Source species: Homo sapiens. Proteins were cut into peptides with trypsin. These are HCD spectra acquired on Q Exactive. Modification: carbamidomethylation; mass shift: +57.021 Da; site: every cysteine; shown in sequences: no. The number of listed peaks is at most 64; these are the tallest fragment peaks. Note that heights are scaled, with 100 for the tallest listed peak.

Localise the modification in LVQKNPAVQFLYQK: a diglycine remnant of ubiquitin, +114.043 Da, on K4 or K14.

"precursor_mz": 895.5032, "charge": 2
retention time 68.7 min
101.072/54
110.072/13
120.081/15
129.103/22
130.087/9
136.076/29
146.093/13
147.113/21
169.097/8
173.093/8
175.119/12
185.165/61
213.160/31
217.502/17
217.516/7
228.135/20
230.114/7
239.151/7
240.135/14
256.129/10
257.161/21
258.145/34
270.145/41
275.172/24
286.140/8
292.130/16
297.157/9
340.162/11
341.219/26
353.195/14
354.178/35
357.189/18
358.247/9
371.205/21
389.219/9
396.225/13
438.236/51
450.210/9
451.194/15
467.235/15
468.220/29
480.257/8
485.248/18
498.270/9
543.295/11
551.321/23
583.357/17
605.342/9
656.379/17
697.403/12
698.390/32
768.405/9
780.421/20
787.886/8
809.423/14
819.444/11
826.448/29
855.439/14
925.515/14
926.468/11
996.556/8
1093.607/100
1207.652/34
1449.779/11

The modified site is K4, giving LVQK(+114.04)NPAVQFLYQK. y3 at 438.236, y5 at 698.390 and y9 at 1093.607 will fit K4 but will not fit K14.

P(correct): 99%
Annotation:
immonium Q	101.072
immonium F	120.081
y1-H2O	129.103
y1-NH3	130.087
immonium Y	136.076
y1	147.113
int. PA	169.097
a2	185.165
b2	213.160
int. VQ	228.135
y2-H2O	257.161
y2-NH3	258.145
y2	275.172
int. YQ	292.130
b3	341.219
int. K(+114.04)N	357.189
int. QK(+114.04)	371.205
int. QFL	389.219
int. PAVQ	396.225
y3	438.236
int. QK(+114.04)N	485.248
int. PAVQF	543.295
y4	551.321
b4	583.357
int. PAVQFL	656.379
b5	697.403
y5	698.390
y6-NH3	809.423
y6	826.448
y7	925.515
y8	996.556
y9	1093.607
y10	1207.652
y11	1449.779